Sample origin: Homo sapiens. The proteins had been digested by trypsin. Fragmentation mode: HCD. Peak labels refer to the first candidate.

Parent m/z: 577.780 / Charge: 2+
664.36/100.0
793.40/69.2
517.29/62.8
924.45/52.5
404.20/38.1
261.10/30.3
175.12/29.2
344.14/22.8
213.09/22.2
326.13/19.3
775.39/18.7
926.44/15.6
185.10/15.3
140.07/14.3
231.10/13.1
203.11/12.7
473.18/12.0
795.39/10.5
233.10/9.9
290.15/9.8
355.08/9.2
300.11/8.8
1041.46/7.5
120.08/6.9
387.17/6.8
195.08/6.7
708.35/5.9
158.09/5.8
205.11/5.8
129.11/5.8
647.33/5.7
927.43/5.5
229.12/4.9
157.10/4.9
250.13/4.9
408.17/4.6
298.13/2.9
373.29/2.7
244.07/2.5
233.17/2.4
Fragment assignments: 924.45 (y(7)), 775.39 (y(6)-H2O)
Candidate: ETMKFLN[Deamidated]DR (uncertain, 40%); ETMKFLNDR with an M+1 precursor (outside chance, 20%)
Either deamidation, or the instrument picked a heavier isotope.
Neutral mass: 1153.545 Da